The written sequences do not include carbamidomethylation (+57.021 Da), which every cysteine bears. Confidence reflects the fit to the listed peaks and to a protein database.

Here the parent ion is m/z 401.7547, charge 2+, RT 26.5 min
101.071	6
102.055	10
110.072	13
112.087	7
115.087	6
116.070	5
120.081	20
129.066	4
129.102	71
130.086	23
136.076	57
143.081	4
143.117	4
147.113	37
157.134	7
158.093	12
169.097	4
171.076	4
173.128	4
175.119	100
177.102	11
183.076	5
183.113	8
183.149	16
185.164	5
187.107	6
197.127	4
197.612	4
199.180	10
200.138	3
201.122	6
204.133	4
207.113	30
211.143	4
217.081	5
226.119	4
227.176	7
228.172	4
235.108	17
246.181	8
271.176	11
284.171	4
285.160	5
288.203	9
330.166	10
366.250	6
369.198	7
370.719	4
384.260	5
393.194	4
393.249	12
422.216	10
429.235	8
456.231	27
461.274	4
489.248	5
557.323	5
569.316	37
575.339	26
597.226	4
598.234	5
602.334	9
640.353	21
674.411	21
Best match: KVSELVK
Confidence in the match: fairly high
Also possible: none in contention
Modified residues: none
Molecular formula: C36H67N9O11
Calculated mass: 801.4960 Da
Precursor error: -1.4 ppm
Explained intensity: 27%
Cleavages seen: 4 of 6
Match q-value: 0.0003
Source protein: Lysophospholipase D GDPD1 (Gdpd1, Q9CRY7)
Location: 162-168
Organism: Mus musculus
Observed mass: 801.495 Da
Stretches of unproven order: S3-L5
Fragment annotation: imm E at 102.055 | y1-H2O at 129.102 | y1-NH3 at 130.086 | y1 at 147.113 | b2-NH3 at 211.143 | b2 at 228.172 | y2 at 246.181 | p-NH3 2+ at 393.249 | b5 at 557.323 | y5 at 575.339 | y6 at 674.411

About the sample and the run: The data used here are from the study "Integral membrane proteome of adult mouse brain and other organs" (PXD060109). Sample organism: Mus musculus. Sample conditions: genotype: wild type; material: lung; extract: integral membrane fraction (carbonate-extracted); time: adult. Peptides were produced with trypsin as the protease.